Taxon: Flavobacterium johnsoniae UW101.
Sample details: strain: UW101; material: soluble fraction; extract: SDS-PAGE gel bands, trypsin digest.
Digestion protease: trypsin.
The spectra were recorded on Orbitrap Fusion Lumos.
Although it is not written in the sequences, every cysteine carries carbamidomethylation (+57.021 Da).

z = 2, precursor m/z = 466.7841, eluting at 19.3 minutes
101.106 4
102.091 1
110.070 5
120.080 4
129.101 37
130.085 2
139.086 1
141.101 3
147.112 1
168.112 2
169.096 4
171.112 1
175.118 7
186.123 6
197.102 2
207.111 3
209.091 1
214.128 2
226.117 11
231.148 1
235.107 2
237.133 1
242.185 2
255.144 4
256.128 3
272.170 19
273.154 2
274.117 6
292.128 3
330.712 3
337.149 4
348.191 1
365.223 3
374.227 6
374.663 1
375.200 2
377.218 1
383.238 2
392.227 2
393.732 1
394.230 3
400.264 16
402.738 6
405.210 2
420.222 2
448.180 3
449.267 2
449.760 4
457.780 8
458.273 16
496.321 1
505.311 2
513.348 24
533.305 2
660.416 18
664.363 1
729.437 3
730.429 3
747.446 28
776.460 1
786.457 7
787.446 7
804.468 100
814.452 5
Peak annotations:
175.118 → y_1 +R
272.170 → y_2 +P
400.264 → y_3 +K
513.348 → y_4 +L
660.416 → y_5 +F
330.712 → y_5^2
747.446 → y_6 +S
374.227 → y_6^2
804.468 → y_7 +G
402.738 → y_7^2
186.123 → b_2 +KG
273.154 → b_3 +S
420.222 → b_4 +F
533.305 → b_5 +L
383.238 → y_3-NH3
496.321 → y_4-NH3
729.437 → y_6-H2O
365.223 → y_6-H2O^2
786.457 → y_7-H2O
787.446 → y_7-NH3
393.732 → y_7-H2O^2
168.112 → b_2-H2O
169.096 → b_2-NH3
255.144 → b_3-H2O
256.128 → b_3-NH3
101.106 → a_1
392.227 → a_4
505.311 → a_5
457.780 → precursor-H2O^2
458.273 → precursor-NH3^2
207.111 → internal SF-CO
235.107 → internal SF
242.185 → internal LK
274.117 → internal GSF-H2O
292.128 → internal GSF
348.191 → internal SFL
405.210 → internal GSFL
120.080 → imm. F
Leading candidate: KGSFLKPR
Chance of being right: 0.99
Competing matches: none
Modifications: none
Calculated mass: 931.5603 Da
Mass error: -7.2 ppm
Intensity explained: 77%
Bonds covered: 7 of 7
Source protein: Oxidoreductase domain protein (Fjoh_1166, A5FKS2)
Location: 243-250
Protein's organism: Flavobacterium johnsoniae
Precursor neutral mass: 931.554 Da